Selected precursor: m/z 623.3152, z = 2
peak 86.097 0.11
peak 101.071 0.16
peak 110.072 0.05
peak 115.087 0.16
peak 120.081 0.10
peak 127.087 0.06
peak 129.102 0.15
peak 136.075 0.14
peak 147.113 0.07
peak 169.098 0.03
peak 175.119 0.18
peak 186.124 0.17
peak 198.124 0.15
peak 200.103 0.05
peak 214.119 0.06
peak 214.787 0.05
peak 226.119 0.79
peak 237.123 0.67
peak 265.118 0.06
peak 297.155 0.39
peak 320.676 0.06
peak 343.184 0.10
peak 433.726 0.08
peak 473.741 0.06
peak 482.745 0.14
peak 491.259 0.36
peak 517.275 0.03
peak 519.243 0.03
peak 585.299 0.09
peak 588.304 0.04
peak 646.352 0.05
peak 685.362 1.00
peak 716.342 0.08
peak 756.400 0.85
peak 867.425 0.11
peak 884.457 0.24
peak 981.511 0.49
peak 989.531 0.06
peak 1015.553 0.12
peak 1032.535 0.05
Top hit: TYPQAPANVER - firm, 99%
PTMs: none
Calculated mass: 1244.6149 Da
Precursor mass error: +0.7 ppm
Matched intensity: 82%
Bonds covered: 7 of 10
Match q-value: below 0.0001
From protein: Coatomer WD associated region domain-containing protein (DPMN_161814, A0A9D4END0)
Residues: 492-502
Protein's organism: Dreissena polymorpha
Residues the ladder does not order: T1-Y2, N8-E10
Fragment annotation: y1+ = 175.119, y4+ = 517.275, y5+ = 588.304, y6+ = 685.362, y6++ = 343.184, y7+ = 756.400, y8+ = 884.457, y9+ = 981.511, y9++ = 491.259, b2+ = 265.118, y8-NH3+ = 867.425, y8-H2O++ = 433.726, y9-NH3++ = 482.745, a2+ = 237.123, AP internal = 169.098, NV-CO internal = 186.124, PQ-CO internal = 198.124, QA internal = 200.103, NV internal = 214.119, PQ internal = 226.119, PQA internal = 297.155, Imm-Q = 101.071, Imm-Y = 136.075

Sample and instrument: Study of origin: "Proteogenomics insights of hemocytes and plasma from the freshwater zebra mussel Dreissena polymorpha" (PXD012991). Derived from Dreissena polymorpha. Proteins run briefly into SDS-PAGE, excised as a single band, trypsin digested; peptides analysed by LC-MS/MS on a Q Exactive HF. Proteolysis was carried out with trypsin.